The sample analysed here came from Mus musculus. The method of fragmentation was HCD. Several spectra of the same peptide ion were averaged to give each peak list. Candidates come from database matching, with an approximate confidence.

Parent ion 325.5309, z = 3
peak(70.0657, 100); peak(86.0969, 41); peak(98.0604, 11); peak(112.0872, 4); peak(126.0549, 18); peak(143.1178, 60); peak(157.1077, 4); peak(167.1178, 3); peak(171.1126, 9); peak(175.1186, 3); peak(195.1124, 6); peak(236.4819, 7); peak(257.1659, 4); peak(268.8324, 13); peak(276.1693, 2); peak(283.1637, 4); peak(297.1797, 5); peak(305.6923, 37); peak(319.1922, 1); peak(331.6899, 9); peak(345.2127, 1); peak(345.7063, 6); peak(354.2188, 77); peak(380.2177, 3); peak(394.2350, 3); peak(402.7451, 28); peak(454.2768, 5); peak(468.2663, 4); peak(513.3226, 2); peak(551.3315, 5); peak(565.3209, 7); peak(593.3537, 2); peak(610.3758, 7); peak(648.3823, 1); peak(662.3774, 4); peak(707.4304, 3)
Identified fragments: 70.0657 -> imm P, 354.2188 -> y6(2+), 143.1178 -> a2, 86.0969 -> imm L/I, 305.6923 -> y5(2+), 402.7451 -> y7(2+), 268.8324 -> y7(3+), 171.1126 -> b2, 236.4819 -> y6(3+), 610.3758 -> y5, 345.7063 -> y6-17(2+), 195.1124 -> PP internal, 297.1797 -> y5-17(2+), 257.1659 -> y4(2+), 157.1077 -> y1-18, 112.0872 -> imm R-17, 175.1186 -> y1, 394.2350 -> y7-17(2+), 167.1178 -> PP-28 internal, 707.4304 -> y6, 593.3537 -> y5-17, 513.3226 -> y4
Sequence: LGPPPLPQR (confident, 98%)
Chemical formula: C45H75N13O11
Calculated monoisotopic mass: 973.5709 Da
Matched intensity: 85%
Cleavages seen: 5 of 8